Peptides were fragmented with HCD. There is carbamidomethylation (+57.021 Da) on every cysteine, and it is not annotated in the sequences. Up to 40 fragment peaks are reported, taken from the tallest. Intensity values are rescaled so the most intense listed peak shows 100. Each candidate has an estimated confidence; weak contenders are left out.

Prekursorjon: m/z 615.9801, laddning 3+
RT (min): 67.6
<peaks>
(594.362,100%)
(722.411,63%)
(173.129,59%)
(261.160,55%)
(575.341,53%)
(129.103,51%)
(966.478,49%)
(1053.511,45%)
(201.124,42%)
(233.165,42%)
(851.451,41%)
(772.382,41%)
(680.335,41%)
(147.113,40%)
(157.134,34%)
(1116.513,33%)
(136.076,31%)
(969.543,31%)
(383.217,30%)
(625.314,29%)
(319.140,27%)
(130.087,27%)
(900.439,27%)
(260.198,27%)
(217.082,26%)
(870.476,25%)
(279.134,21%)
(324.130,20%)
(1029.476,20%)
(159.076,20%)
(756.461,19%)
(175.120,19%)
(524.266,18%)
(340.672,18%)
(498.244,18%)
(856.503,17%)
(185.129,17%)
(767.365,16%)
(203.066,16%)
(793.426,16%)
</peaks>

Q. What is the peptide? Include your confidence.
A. DAHKLDISDEFSEVIK, 0.99

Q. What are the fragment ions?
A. 129.103 is y1-H2O, 130.087 is y1-NH3, 147.113 is y1, 159.076 is a2, 260.198 is y2, 324.130 is b3, 340.672 is b6^2, 498.244 is b9^2, 575.341 is y5, 680.335 is b6, 722.411 is y6, 793.426 is b7, 851.451 is y7, 966.478 is y8, 1053.511 is y9

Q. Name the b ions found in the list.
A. b3, b6, b7 and b9.

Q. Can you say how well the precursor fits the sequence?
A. The calculated m/z equals 615.9791; accordingly, the error equals +1.5 ppm.